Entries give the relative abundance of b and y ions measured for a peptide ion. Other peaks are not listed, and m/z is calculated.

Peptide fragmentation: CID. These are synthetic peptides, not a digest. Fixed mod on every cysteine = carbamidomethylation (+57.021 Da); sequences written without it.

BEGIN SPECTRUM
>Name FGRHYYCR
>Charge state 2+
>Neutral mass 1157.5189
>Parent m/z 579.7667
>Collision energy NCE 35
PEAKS
[175.119,11] "y1"
[205.097,2] "b2"
[331.142,1] "y4(2+)"
[331.164,1] "b5(2+)"
[335.150,8] "y2"
[361.198,32] "b3"
[399.671,16] "y5(2+)"
[412.696,10] "b6(2+)"
[477.722,19] "y6(2+)"
[492.711,14] "b7(2+)"
[498.213,50] "y3"
[498.257,50] "b4"
[506.233,7] "y7(2+)"
[661.276,55] "y4"
[661.320,55] "b5"
[798.335,100] "y5"
[824.384,27] "b6"
[954.436,1] "y6"
[984.414,18] "b7"
[1011.458,1] "y7"
END SPECTRUM

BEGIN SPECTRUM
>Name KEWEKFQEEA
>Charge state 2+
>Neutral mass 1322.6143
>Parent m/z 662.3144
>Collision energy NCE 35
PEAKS
[219.098,2] "y2"
[258.145,13] "b2"
[348.140,4] "y3"
[351.184,5] "b5(2+)"
[376.185,1] "y6(2+)"
[424.719,1] "b6(2+)"
[444.224,22] "b3"
[476.199,10] "y4"
[488.748,4] "b7(2+)"
[553.269,21] "b8(2+)"
[573.267,58] "b4"
[598.267,5] "y9(2+)"
[617.791,100] "b9(2+)"
[623.267,20] "y5"
[701.362,32] "b5"
[751.362,28] "y6"
[848.430,26] "b6"
[880.405,16] "y7"
[976.489,31] "b7"
[1066.484,56] "y8"
[1105.531,18] "b8"
[1195.527,55] "y9"
[1234.574,1] "b9"
END SPECTRUM

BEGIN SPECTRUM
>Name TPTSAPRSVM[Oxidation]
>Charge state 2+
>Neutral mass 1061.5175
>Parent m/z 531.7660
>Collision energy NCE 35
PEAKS
[166.053,4] "y1"
[199.108,12] "b2"
[265.122,1] "y2"
[300.155,5] "b3"
[303.157,3] "y5(2+)"
[338.676,9] "y6(2+)"
[352.154,1] "y3"
[382.192,1] "y7(2+)"
[387.187,5] "b4"
[399.709,1] "b8(2+)"
[432.716,16] "y8(2+)"
[449.243,7] "b9(2+)"
[458.225,23] "b5"
[481.242,42] "y9(2+)"
[508.255,3] "y4"
[555.277,1] "b6"
[605.308,100] "y5"
[676.345,29] "y6"
[711.378,2] "b7"
[763.377,30] "y7"
[798.410,1] "b8"
[864.424,25] "y8"
[897.479,10] "b9"
[961.477,1] "y9"
END SPECTRUM

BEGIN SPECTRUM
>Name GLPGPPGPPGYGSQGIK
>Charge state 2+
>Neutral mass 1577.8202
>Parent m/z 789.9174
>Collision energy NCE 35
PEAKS
[260.197,1] "y2"
[268.166,1] "b3"
[317.218,1] "y3"
[325.187,1] "b4"
[405.211,1] "y8(2+)"
[422.240,1] "b5"
[445.277,1] "y4"
[453.738,1] "y9(2+)"
[502.264,1] "y10(2+)"
[519.293,1] "b6"
[530.775,1] "y11(2+)"
[532.309,1] "y5"
[576.314,1] "b7"
[589.330,1] "y6"
[627.828,14] "y13(2+)"
[656.338,1] "y14(2+)"
[673.367,1] "b8"
[704.865,100] "y15(2+)"
[752.394,1] "y7"
[761.407,1] "y16(2+)"
[770.420,1] "b9"
[809.415,1] "y8"
[827.441,1] "b10"
[906.468,1] "y9"
[990.504,1] "b11"
[1003.521,2] "y10"
[1047.526,1] "b12"
[1060.542,1] "y11"
[1134.558,1] "b13"
[1157.595,1] "y12"
[1254.648,1] "y13"
[1262.616,1] "b14"
[1311.669,1] "y14"
[1319.638,1] "b15"
[1408.722,1] "y15"
[1432.722,1] "b16"
END SPECTRUM

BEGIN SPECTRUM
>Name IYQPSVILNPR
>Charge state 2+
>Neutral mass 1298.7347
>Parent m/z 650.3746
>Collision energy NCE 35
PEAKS
[272.172,9] "y2"
[277.155,11] "b2"
[306.695,1] "y5(2+)"
[386.215,12] "y3"
[405.213,31] "b3"
[448.272,2] "y8(2+)"
[499.299,11] "y4"
[502.266,1] "b4"
[512.301,28] "y9(2+)"
[589.298,1] "b5"
[593.833,3] "y10(2+)"
[612.383,17] "y5"
[688.366,7] "b6"
[711.451,2] "y6"
[798.483,2] "y7"
[801.451,4] "b7"
[895.536,100] "y8"
[914.535,7] "b8"
[1023.595,7] "y9"
[1028.578,6] "b9"
[1125.630,1] "b10"
[1186.658,1] "y10"
END SPECTRUM

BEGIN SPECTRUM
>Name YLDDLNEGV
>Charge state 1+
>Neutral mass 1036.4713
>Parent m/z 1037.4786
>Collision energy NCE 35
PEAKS
[304.150,1] "y3"
[392.182,6] "b3"
[418.193,8] "y4"
[507.209,16] "b4"
[531.277,6] "y5"
[620.293,28] "b5"
[646.304,3] "y6"
[734.336,28] "b6"
[761.331,7] "y7"
[863.378,100] "b7"
[874.415,2] "y8"
[920.400,27] "b8"
END SPECTRUM

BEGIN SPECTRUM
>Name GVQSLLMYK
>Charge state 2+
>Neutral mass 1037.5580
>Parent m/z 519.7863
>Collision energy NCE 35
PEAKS
[147.113,1] "y1"
[157.097,4] "b2"
[285.156,12] "b3"
[310.176,16] "y2"
[334.196,1] "y5(2+)"
[372.188,4] "b4"
[441.741,100] "y7(2+)"
[485.272,11] "b5"
[491.276,3] "y8(2+)"
[554.301,28] "y4"
[598.356,18] "b6"
[667.385,8] "y5"
[729.396,14] "b7"
[754.417,43] "y6"
[882.475,36] "y7"
[892.460,10] "b8"
[981.544,1] "y8"
END SPECTRUM

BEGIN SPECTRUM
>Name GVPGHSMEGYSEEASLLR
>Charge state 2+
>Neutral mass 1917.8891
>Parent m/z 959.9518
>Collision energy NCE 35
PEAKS
[288.203,1] "y2"
[311.171,1] "b4"
[401.287,1] "y3"
[448.230,1] "b5"
[488.319,1] "y4"
[508.219,1] "b10(2+)"
[534.272,1] "y9(2+)"
[535.262,1] "b6"
[559.356,2] "y5"
[562.783,1] "y10(2+)"
[616.256,1] "b12(2+)"
[627.304,1] "y11(2+)"
[666.303,1] "b7"
[680.777,1] "b13(2+)"
[688.399,1] "y6"
[692.824,1] "y12(2+)"
[716.296,1] "b14(2+)"
[736.340,1] "y13(2+)"
[759.812,1] "b15(2+)"
[795.345,3] "b8"
[804.870,7] "y14(2+)"
[816.354,1] "b16(2+)"
[817.441,1] "y7"
[833.380,2] "y15(2+)"
[852.367,1] "b9"
[872.896,11] "b17(2+)"
[881.907,100] "y16(2+)"
[904.473,4] "y8"
[931.441,4] "y17(2+)"
[1015.430,2] "b10"
[1067.537,1] "y9"
[1102.462,1] "b11"
[1124.558,5] "y10"
[1231.505,1] "b12"
[1253.601,3] "y11"
[1360.547,1] "b13"
[1384.641,3] "y12"
[1431.584,1] "b14"
[1471.673,4] "y13"
[1518.617,1] "b15"
[1608.732,1] "y14"
[1631.701,1] "b16"
[1665.754,1] "y15"
[1744.785,1] "b17"
[1762.807,1] "y16"
END SPECTRUM

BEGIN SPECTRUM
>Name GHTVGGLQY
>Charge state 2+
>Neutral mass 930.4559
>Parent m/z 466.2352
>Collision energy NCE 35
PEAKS
[182.081,42] "y1"
[195.088,1] "b2"
[198.106,1] "b4(2+)"
[226.616,1] "b5(2+)"
[255.127,1] "b6(2+)"
[296.135,1] "b3"
[310.140,13] "y2"
[311.669,11] "b7(2+)"
[375.698,51] "b8(2+)"
[395.204,4] "b4"
[423.224,2] "y3"
[437.725,1] "y8(2+)"
[452.225,2] "b5"
[480.245,1] "y4"
[509.247,3] "b6"
[537.267,4] "y5"
[622.331,31] "b7"
[636.335,1] "y6"
[737.383,1] "y7"
[750.389,100] "b8"
END SPECTRUM

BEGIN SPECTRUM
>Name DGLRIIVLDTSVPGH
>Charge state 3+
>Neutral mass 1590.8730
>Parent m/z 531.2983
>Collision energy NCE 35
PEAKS
[155.579,1] "y3(2+)"
[156.077,3] "y1"
[173.056,1] "b2"
[205.113,1] "y4(2+)"
[213.098,3] "y2"
[221.624,1] "b4(2+)"
[248.629,1] "y5(2+)"
[278.166,1] "b5(2+)"
[286.140,2] "b3"
[299.153,7] "y6(2+)"
[310.151,61] "y3"
[334.708,11] "b6(2+)"
[356.667,6] "y7(2+)"
[384.242,49] "b7(2+)"
[409.219,51] "y4"
[413.209,11] "y8(2+)"
[440.784,50] "b8(2+)"
[442.241,2] "b4"
[462.743,10] "y9(2+)"
[496.251,38] "y5"
[498.298,41] "b9(2+)"
[519.285,100] "y10(2+)"
[548.822,48] "b10(2+)"
[555.325,5] "b5"
[592.338,26] "b11(2+)"
[597.299,24] "y6"
[641.872,19] "b12(2+)"
[653.878,2] "y12(2+)"
[668.409,33] "b6"
[690.398,1] "b13(2+)"
[710.420,3] "y13(2+)"
[712.326,30] "y7"
[718.909,1] "b14(2+)"
[738.930,1] "y14(2+)"
[767.477,90] "b7"
[825.410,6] "y8"
[880.561,30] "b8"
[924.479,2] "y9"
[995.588,6] "b9"
[1096.636,1] "b10"
[1183.668,1] "b11"
[1282.737,1] "b12"
END SPECTRUM